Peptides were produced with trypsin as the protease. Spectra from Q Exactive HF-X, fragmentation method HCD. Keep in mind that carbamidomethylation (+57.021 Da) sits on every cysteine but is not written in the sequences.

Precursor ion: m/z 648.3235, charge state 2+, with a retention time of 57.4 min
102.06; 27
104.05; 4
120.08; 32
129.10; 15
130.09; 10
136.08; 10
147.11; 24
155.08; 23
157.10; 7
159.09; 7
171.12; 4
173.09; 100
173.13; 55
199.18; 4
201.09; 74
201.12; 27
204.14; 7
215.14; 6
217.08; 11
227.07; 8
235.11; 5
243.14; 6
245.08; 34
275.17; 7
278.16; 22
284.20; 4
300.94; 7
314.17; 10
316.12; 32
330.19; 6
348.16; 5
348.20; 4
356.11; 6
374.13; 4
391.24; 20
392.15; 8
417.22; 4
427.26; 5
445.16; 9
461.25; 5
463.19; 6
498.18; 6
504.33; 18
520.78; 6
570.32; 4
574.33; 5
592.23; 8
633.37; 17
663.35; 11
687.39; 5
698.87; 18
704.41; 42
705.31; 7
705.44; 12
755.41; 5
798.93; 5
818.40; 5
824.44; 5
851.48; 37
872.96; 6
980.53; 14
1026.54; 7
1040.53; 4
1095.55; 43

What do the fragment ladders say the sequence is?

Precursor: m/z 648.3235; charge: 2+; neutral mass: 1294.632 Da.

y series, read from the C-terminus, beginning at water plus a proton (19.018):
y1 147.11: +128.09 = K
y2 278.16: +131.05 = M
y3 391.24: +113.08 = L/I
y4 504.33: +113.09 = L/I
y5 633.37: +129.04 = E
y6 704.41: +71.04 = A
y7 851.48: +147.07 = F
y8 980.53: +129.05 = E
y9 1095.55: +115.02 = D
Final y -> MH+: 200.09 = perhaps A + E (order unknown)

b ions: N-terminus first, starting mass one proton (1.007):
b2 201.09: +200.08 = perhaps A + E (order unknown)
b3 316.12: +115.03 = D
b4 445.16: +129.04 = E
b5 592.23: +147.07 = F

Result: [gap 200.08]DEFAELLMK, incomplete where a mass is shown. L stands for leucine or isoleucine, which have the same mass.

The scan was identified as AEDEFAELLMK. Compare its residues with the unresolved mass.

AE weighs 200.080, for the gap of 200.08.
Peptide mass: 1294.612 Da (calculated).

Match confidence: 99%
Assignments:
E immonium: 102.06
M immonium: 104.05
F immonium: 120.08
y(1)-H2O: 129.10
y(1)-NH3: 130.09
y(1): 147.11
a(2): 173.09
b(2): 201.09
int(EL-CO): 215.14
int(ED-CO): 217.08
int(ED-H2O): 227.07
int(EL): 243.14
int(ED): 245.08
y(2): 278.16
int(AEL): 314.17
b(3): 316.12
y(3): 391.24
int(DEF): 392.15
int(AELL): 427.26
b(4): 445.16
int(FAEL): 461.25
int(DEFA): 463.19
y(4): 504.33
b(5): 592.23
y(5): 633.37
y(6)-NH3: 687.39
y(6): 704.41
y(7): 851.48
y(8): 980.53
y(9): 1095.55